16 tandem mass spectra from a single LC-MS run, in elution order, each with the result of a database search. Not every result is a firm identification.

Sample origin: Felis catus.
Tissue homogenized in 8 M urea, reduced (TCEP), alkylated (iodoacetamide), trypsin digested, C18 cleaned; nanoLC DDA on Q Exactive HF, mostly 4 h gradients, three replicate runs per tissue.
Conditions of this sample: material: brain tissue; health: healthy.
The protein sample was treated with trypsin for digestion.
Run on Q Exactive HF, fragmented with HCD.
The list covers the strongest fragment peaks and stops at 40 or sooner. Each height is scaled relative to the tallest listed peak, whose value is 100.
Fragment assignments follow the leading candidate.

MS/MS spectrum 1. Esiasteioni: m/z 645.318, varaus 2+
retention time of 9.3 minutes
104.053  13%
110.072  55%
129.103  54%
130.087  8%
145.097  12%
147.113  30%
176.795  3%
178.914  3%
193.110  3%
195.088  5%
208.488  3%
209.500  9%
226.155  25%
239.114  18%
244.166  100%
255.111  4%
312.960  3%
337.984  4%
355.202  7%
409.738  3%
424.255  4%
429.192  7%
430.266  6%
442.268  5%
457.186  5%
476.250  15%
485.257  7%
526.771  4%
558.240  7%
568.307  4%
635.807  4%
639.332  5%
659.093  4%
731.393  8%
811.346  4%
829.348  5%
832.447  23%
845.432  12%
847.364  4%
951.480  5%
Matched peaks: imm(M) at 104.053, imm(H) at 110.072, y1-H2O at 129.103, y1-NH3 at 130.087, y1 at 147.113, y2-H2O at 226.155, int TH at 239.114, y2 at 244.166, y4-H2O at 424.255, a4 at 429.192, y4 at 442.268, b4 at 457.186, y9-H2O++ at 476.250, y9++ at 485.257, y10-H2O++ at 526.771, b5 at 558.240, parent-H2O++ at 635.807, y7 at 731.393, b8-H2O at 829.348, y8 at 832.447, b8 at 847.364, y9-H2O at 951.480
Rank 1: MSTHTTTSPTPK via the M+1 peak, 99%

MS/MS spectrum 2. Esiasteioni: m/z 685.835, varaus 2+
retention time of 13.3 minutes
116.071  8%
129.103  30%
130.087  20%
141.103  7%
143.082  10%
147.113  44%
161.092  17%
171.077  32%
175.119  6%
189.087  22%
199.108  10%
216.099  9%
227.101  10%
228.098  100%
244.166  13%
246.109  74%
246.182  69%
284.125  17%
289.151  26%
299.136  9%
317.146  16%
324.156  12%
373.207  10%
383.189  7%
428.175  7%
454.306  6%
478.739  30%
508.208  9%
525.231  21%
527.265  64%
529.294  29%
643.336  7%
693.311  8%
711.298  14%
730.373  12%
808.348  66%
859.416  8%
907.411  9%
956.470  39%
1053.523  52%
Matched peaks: y1-H2O at 129.103, y1-NH3 at 130.087, y1 at 147.113, a2 at 161.092, b2-H2O at 171.077, b2 at 189.087, int PE-CO at 199.108, int SGA at 216.099, int PE at 227.101, b3-H2O at 228.098, b3 at 246.109, y2 at 246.182, int PAD at 284.125, a4 at 289.151, b4-H2O at 299.136, b4 at 317.146, int PPE at 324.156, y9++ at 478.739, int PPESN at 525.231, y10++ at 527.265, y5 at 529.294, y6 at 643.336, y7 at 730.373, y8 at 859.416, y9 at 956.470, y10 at 1053.523
Rank 1: TSGAPPESNPADVK via the M+1 peak, 99%

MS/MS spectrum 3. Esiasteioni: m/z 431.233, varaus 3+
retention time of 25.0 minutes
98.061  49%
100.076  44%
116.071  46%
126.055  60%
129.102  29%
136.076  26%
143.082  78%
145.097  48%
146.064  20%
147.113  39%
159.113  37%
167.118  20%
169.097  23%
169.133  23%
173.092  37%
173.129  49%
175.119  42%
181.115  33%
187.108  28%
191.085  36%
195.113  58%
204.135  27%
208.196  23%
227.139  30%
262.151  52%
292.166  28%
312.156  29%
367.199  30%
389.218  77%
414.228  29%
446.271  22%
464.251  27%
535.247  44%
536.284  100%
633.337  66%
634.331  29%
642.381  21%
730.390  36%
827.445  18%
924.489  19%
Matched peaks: imm(Y) at 136.076, a2 at 145.097, b2 at 173.092, y1 at 175.119, int PPP at 292.166, b4 at 367.199, int PPPP at 389.218, y7++ at 414.228, b5 at 464.251, y4 at 536.284, y5 at 633.337, y6 at 730.390, y7 at 827.445, y8 at 924.489
Rank 1: ATPPPPPPPTYR via the M+1 peak, 99%

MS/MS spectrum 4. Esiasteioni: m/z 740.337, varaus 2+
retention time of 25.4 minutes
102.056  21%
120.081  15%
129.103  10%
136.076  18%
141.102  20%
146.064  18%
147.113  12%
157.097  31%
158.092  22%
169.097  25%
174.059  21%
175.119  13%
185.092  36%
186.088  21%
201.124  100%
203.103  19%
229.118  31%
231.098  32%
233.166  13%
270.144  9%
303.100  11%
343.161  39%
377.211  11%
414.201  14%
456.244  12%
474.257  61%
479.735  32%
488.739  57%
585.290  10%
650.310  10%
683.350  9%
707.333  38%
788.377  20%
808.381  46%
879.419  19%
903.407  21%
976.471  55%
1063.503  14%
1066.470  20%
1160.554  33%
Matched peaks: imm(E) at 102.056, y1-H2O at 129.103, imm(Y) at 136.076, y1 at 147.113, a2 at 201.124, b2 at 229.118, b3 at 343.161, b4 at 414.201, y4-H2O at 456.244, y4 at 474.257, y5-H2O at 585.290, y7 at 788.377, y8 at 903.407, y9 at 1066.470
Rank 1: DINAYN[Deamidated]GQEPTEK, 99%

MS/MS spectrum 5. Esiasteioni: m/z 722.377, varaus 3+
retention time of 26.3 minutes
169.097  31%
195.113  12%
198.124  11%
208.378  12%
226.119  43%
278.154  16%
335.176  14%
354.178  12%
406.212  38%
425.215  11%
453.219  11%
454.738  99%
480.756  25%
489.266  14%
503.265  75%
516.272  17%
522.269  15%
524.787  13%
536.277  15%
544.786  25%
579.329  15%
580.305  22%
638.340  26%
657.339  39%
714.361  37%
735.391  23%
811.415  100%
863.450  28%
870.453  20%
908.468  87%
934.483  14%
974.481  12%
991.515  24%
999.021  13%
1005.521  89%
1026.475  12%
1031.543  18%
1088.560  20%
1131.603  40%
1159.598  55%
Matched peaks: b2 at 169.097, int PP at 195.113, int PQ-CO at 198.124, int PQ at 226.119, y2 at 278.154, y3 at 335.176, int PQQ at 354.178, y4 at 406.212, b4 at 425.215, y10++ at 454.738, b9++ at 480.756, y5 at 503.265, b10++ at 516.272, int PPQAQ at 522.269, b11++ at 580.305, b6 at 638.340, y7 at 657.339, y8 at 714.361, b7 at 735.391, y9 at 811.415, y18++ at 870.453, y10 at 908.468, y19++ at 934.483, y11 at 1005.521, b10 at 1031.543, a11 at 1131.603, b11 at 1159.598
Rank 1: APQQGRPPQAQPPPGPGPAGMK via the M+1 peak, 99%

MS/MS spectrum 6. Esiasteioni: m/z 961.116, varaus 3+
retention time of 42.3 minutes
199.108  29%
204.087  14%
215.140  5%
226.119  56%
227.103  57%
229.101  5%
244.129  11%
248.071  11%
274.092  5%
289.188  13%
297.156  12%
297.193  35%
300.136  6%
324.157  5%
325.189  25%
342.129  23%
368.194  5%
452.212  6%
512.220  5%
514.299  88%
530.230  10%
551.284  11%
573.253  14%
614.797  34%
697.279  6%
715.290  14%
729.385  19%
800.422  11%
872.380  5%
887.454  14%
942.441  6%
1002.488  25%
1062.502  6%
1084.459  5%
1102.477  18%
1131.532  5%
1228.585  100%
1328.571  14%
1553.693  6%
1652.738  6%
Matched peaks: b2-H2O at 226.119, b2-NH3 at 227.103, int PM at 229.101, b2 at 244.129, y3 at 289.188, b3-H2O at 297.156, int PMA at 300.136, int PEP at 324.157, int PAGV at 325.189, int PED at 342.129, int PQAA at 368.194, int PEPAG at 452.212, y5 at 514.299, int PMATE at 530.230, int PEPAGV at 551.284, b5 at 573.253, y12++ at 614.797, y7 at 729.385, y8 at 800.422, b8 at 872.380, y9 at 887.454, y10 at 1002.488, b10-H2O at 1084.459, b10 at 1102.477, y11 at 1131.532, y12 at 1228.585, b12 at 1328.571, b15 at 1553.693, b16 at 1652.738
Rank 1: DKAEEPMATEPEPAGVPEDSASQPQAAK via the M+1 peak, 99%

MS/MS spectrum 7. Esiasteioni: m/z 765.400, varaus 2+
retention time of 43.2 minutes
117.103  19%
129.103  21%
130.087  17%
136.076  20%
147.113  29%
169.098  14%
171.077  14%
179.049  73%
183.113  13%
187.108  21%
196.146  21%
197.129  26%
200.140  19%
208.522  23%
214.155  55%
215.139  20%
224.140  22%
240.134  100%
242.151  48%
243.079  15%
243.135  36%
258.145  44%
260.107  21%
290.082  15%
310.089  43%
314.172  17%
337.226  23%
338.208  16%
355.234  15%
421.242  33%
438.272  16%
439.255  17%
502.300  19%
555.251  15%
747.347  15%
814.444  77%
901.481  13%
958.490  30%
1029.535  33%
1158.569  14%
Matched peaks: y1-H2O at 129.103, y1-NH3 at 130.087, y1 at 147.113, b3-H2O at 240.134, b3 at 258.145, int LEA at 314.172, y5 at 502.300, y9 at 814.444, y10 at 901.481, y11 at 958.490, y12 at 1029.535, y13 at 1158.569
Rank 1: ASVLEAGSPGSAGNALK via the M+1 peak, 99%

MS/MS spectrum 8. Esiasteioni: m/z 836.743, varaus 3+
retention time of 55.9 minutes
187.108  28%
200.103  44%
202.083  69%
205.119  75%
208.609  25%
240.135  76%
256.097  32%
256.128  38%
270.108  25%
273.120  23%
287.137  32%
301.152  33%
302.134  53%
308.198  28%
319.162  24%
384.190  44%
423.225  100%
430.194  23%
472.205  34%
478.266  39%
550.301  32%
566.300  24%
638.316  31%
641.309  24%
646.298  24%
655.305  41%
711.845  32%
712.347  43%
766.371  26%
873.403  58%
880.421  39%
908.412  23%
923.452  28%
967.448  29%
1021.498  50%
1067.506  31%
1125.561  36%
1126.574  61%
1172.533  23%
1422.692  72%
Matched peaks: y2-H2O at 187.108, int NS at 202.083, y2 at 205.119, b3-H2O at 256.097, int SQG at 273.120, y3-H2O at 301.152, y3-NH3 at 302.134, int IPP at 308.198, y3 at 319.162, b4-H2O at 384.190, int PPLD at 423.225, y5-NH3 at 430.194, int PSTGE at 472.205, int PTTHI at 550.301, int PPLDSQ at 638.316, b13-H2O++ at 646.298, b13++ at 655.305, b14++ at 711.845, b14++ isotope at 712.347, b9 at 873.403, b20-H2O++ at 1021.498, y11-NH3 at 1067.506, b12 at 1172.533, b14 at 1422.692
Rank 1: GSEKPSTGEPTTHIPPLDSQGANSV via the M+2 peak, 85%; else GSEKPSTGEPTTHIPPLDSQ[Deamidated]GANSV via the M+1 peak, 5%
The extra dalton could be deamidation or an isotope peak.

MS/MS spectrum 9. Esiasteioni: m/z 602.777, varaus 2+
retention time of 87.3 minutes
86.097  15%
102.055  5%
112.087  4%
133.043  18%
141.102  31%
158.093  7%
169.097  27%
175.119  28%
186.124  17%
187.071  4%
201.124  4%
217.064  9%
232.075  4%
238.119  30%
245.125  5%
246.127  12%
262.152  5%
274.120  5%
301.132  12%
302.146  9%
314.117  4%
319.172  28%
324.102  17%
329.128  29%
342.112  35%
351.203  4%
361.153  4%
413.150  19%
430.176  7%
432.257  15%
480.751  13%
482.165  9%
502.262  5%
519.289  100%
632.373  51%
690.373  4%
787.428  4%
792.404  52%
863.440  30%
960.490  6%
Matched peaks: imm(L/I) at 86.097, imm(R-NH3) at 112.087, imm(C(cam)) at 133.043, int PA-CO at 141.102, y1-NH3 at 158.093, int PA at 169.097, y1 at 175.119, int IS at 201.124, a2 at 217.064, int AC[Carbamidomethyl] at 232.075, y2-NH3 at 245.125, int C[Carbamidomethyl]I-CO at 246.127, y2 at 262.152, int C[Carbamidomethyl]I at 274.120, y3-NH3 at 302.146, a3 at 314.117, y3 at 319.172, b3-H2O at 324.102, int PAC[Carbamidomethyl] at 329.128, b3 at 342.112, int C[Carbamidomethyl]IS at 361.153, b4 at 413.150, int TPAC[Carbamidomethyl] at 430.176, y4 at 432.257, y9++ at 480.751, y5-NH3 at 502.262, y5 at 519.289, y6 at 632.373, y7 at 792.404, y8 at 863.440, y9 at 960.490
Rank 1: C[Pyro-carbamidomethyl]TPAC[Carbamidomethyl]ISLGSR, 75%

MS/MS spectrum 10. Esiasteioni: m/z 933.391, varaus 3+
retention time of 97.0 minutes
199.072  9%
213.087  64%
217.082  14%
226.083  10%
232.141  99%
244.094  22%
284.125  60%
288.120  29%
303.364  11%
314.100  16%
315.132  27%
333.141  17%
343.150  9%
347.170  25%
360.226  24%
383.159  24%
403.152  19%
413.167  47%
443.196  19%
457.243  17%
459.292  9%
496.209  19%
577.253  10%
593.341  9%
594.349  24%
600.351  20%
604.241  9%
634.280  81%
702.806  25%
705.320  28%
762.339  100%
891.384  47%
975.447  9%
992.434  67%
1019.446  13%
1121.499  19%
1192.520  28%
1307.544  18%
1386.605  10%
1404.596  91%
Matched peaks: int ES-H2O at 199.072, int PD at 213.087, int ES at 217.082, y2 at 232.141, b3-H2O at 244.094, int APD at 284.125, int ESA at 288.120, b4-H2O at 315.132, b4 at 333.141, y3 at 347.170, int PDAE at 413.167, y5 at 577.253, b7-H2O at 604.241, y6 at 634.280, y14++ at 702.806, y7 at 705.320, y8 at 762.339, y9 at 891.384, b11 at 992.434, y12 at 1192.520, y13 at 1307.544, y14 at 1404.596
Rank 1: SSSAMASAN[Deamidated]LADESAPDAETEGAGTEDGR, 50%; else SSSAMASANLADESAPDAETEGAGTEDGR via the M+1 peak, 35%
The extra dalton could be deamidation or an isotope peak.

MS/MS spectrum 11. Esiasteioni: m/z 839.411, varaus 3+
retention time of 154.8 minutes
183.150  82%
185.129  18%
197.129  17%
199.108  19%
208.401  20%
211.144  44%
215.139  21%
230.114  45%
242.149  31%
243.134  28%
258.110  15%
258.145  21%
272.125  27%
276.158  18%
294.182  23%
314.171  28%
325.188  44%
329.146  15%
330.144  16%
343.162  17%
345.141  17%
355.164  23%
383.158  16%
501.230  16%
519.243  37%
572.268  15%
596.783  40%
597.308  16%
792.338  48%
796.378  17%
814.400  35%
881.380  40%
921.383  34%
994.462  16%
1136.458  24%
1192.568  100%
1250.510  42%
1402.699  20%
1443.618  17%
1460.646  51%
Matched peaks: b2 at 230.114, y2-H2O at 258.145, int DGV at 272.125, y2 at 276.158, int ALE at 314.171, int PLN at 325.188, int NSQ at 330.144, int DGVA at 343.162, b3 at 345.141, b5 at 501.230, y4 at 519.243, b6 at 572.268, y7 at 792.338, b8-H2O at 796.378, b8 at 814.400, y8 at 921.383, y10 at 1136.458, y11 at 1250.510, y13-NH3 at 1443.618, y13 at 1460.646
Rank 1: TQDGVALEIQPLNSQEGTDNEEK via the M+1 peak, 98%

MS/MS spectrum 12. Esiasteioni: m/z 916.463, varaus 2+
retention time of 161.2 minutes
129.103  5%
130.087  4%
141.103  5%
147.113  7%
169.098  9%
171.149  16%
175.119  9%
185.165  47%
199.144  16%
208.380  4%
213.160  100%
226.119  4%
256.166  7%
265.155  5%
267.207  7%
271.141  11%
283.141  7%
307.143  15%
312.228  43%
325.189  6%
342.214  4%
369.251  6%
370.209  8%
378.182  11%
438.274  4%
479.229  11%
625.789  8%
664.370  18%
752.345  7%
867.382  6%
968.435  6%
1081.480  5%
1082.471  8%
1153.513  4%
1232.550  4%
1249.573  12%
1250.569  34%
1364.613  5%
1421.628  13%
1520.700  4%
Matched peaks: y1-H2O at 129.103, y1-NH3 at 130.087, int PA-CO at 141.103, y1 at 147.113, int PA at 169.098, int VV-CO at 171.149, a2 at 185.165, int VV at 199.144, b2 at 213.160, int VVG at 256.166, int VGN at 271.141, int NPA at 283.141, y2 at 307.143, b3 at 312.228, int IVVG at 369.251, int VVGN at 370.209, y3 at 378.182, y4 at 479.229, y11++ at 625.789, y6 at 752.345, y7 at 867.382, y8 at 968.435, y9 at 1082.471, y10 at 1153.513, y11-H2O at 1232.550, y11 at 1250.569, y12 at 1364.613, y13 at 1421.628, y14 at 1520.700
Rank 1: VIVVGNPANTN[Deamidated]C[Carbamidomethyl]LTAC[Carbamidomethyl]K, 98%

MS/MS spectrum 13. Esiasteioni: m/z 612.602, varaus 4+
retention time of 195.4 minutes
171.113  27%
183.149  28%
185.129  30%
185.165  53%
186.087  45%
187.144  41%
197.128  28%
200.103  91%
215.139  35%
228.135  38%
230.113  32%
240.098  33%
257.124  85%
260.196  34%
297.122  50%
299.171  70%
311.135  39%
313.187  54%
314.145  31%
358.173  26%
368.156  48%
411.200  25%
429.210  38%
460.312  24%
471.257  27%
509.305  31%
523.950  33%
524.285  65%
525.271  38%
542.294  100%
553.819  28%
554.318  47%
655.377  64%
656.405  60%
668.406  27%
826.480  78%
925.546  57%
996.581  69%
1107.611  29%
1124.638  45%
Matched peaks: int AV at 171.113, int AI at 185.129, int NA at 186.087, y3++ at 187.144, b2-H2O at 197.128, int QA at 200.103, b2 at 215.139, int VQ at 228.135, int TQ at 230.113, int QQ at 257.124, y2 at 260.196, int AVQ at 299.171, int QAI at 313.187, int AQN at 314.145, int TQQ at 358.173, int TQQA at 429.210, y4 at 460.312, b4 at 471.257, b5-H2O at 524.285, b5-NH3 at 525.271, b5 at 542.294, y11-H2O++ at 553.819, y11-NH3++ at 554.318, b6 at 655.377, y6 at 668.406, y8 at 826.480, y9 at 925.546, y10 at 996.581, y11-NH3 at 1107.611, y11 at 1124.638
Rank 1: ITQQAIIAQNAAVQAVSAHASILK via the M+1 peak, 90%; else ITQQAIIAQN[Deamidated]AAVQAVSAHASILK, 5%
The extra dalton could be deamidation or an isotope peak.

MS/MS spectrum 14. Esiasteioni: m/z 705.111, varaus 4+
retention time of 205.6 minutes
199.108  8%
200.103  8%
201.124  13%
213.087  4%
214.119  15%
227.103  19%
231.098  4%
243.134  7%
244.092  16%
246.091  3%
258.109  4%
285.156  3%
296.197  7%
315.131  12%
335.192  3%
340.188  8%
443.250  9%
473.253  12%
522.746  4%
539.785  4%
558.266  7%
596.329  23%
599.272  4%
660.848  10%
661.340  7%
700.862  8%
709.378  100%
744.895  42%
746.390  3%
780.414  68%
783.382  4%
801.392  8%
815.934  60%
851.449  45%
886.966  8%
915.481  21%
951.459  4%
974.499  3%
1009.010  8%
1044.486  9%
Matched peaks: int PE-CO at 199.108, int GAA at 200.103, b2 at 201.124, int ET-H2O at 213.087, int AAA at 214.119, int PE at 227.103, int ET at 231.098, int LE at 243.134, int GEG at 244.092, int EGA at 258.109, int AAAA at 285.156, b3-H2O at 296.197, int EGAG at 315.131, int PEL at 340.188, b4 at 443.250, y12+++ at 473.253, y9++ at 539.785, y10++ at 596.329, y11++ at 660.848, y5-NH3 at 661.340, y12-NH3++ at 700.862, y12++ at 709.378, y13++ at 744.895, y14++ at 780.414, b8-H2O at 783.382, b8 at 801.392, y15++ at 815.934, y16++ at 851.449, y17++ at 886.966, y18++ at 915.481, y8-NH3 at 974.499, b11 at 1044.486
Rank 1: LSLETEGAGEGAAAAAPELSALEEAFRR via the M+1 peak, 90%

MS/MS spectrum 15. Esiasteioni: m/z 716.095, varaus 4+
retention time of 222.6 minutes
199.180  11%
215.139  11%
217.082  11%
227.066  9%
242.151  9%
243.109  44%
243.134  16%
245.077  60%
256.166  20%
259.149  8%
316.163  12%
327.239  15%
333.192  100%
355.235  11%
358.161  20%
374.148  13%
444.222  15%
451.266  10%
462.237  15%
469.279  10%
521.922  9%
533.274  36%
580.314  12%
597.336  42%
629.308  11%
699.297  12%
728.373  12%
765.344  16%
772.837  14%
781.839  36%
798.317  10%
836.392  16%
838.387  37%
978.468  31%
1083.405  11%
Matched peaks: int EL-CO at 215.139, int DE-CO at 217.082, int DE-H2O at 227.066, int AAV at 242.151, int NQ at 243.109, int EL at 243.134, int DE at 245.077, b3 at 256.166, y2-NH3 at 316.163, a4 at 327.239, y2 at 333.192, b4 at 355.235, int DEL at 358.161, int NQM at 374.148, y3-H2O at 444.222, b5-H2O at 451.266, y3 at 462.237, b5 at 469.279, y4 at 533.274, b6-NH3 at 580.314, b6 at 597.336, b7 at 728.373, y14-H2O++ at 772.837, y14++ at 781.839, y7 at 836.392, y15++ at 838.387, y9 at 978.468
Rank 1: LAAVNQMVDELIEC[Carbamidomethyl]GHTAAATMAEWK via the M+2 peak, 90%

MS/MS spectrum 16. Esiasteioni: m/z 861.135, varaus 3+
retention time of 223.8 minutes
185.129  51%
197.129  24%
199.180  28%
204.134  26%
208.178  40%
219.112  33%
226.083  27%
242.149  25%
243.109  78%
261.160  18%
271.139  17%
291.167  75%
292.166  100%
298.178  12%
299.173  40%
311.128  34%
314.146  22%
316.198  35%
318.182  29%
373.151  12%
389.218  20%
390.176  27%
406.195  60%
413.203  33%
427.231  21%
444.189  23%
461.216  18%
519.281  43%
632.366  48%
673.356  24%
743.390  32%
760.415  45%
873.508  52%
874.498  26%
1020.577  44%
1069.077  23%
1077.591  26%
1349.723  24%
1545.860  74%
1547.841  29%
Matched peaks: b2 at 185.129, int PV at 197.129, y2 at 204.134, int FA at 219.112, int LQ at 242.149, int NQ at 243.109, int LF at 261.160, y3 at 291.167, int YK at 292.166, int PVT at 298.178, b3 at 299.173, int ANQ at 314.146, int FAV at 318.182, int YKP at 389.218, int NQF at 390.176, y4 at 406.195, int PVTD at 413.203, b4 at 427.231, int ANQF at 461.216, y5 at 519.281, y6 at 632.366, int PVTDLF at 673.356, y7-NH3 at 743.390, y7 at 760.415, y8 at 873.508, y9 at 1020.577, y19-NH3++ at 1069.077, y19++ at 1077.591, y12 at 1349.723, y14 at 1545.860
Rank 1: LANQFAVYKPVTDLFLQLLDSGK via the M+1 peak, 95%